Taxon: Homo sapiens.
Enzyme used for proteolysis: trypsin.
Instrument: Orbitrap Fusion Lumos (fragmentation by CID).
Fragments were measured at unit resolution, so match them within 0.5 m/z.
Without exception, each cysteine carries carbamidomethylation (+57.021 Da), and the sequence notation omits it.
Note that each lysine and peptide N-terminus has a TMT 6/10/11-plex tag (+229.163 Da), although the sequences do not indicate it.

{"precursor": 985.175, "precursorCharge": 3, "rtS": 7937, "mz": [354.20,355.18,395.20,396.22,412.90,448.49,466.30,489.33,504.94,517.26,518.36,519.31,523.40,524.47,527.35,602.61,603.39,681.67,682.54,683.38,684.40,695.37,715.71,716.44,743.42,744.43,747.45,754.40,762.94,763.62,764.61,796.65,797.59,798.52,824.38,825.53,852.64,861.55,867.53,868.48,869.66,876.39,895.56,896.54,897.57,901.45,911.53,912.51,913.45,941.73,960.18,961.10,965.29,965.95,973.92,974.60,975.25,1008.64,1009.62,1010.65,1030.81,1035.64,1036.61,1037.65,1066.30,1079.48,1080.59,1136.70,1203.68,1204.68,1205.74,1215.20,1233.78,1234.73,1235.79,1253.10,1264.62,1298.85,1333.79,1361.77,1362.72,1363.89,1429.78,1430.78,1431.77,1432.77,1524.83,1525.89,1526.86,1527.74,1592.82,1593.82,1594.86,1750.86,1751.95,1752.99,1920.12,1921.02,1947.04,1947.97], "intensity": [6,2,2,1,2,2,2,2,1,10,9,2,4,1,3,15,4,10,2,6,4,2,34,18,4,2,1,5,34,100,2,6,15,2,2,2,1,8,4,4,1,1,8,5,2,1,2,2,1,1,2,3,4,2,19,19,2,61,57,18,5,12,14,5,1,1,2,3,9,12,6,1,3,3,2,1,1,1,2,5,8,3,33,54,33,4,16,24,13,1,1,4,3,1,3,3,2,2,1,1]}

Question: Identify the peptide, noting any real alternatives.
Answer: EPAPAEALPQQYPEPAPAALCGPPPR
Estimated probability: 0.99

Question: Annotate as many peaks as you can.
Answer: 466.30 (y_4+), 523.40 (y_5+), 524.47 (y_5+ iso1), 527.35 (b_3+), 602.61 (y_12++), 681.67 (b_11++), 683.38 (y_6+), 684.40 (y_6+ iso1), 715.71 (y_14++), 762.94 (b_12++), 824.38 (b_6+), 895.56 (b_7+), 896.54 (b_7+ iso1), 960.18 (b_16++), 973.92 (y_18++), 1008.64 (b_8+ or b_17++), 1035.64 (y_10+), 1203.68 (y_12+), 1233.78 (b_10+), 1234.73 (b_10+ iso1), 1361.77 (b_11+), 1429.78 (y_14+), 1524.83 (b_12+), 1592.82 (y_15+)

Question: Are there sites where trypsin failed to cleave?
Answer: None present.

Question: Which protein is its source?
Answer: Interferon regulatory factor 2-binding protein 1 (IRF2BP1, Q8IU81), residues 343 to 368.

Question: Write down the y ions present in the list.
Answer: y4, y5, y6, y10, y12, y14, y15 and y18.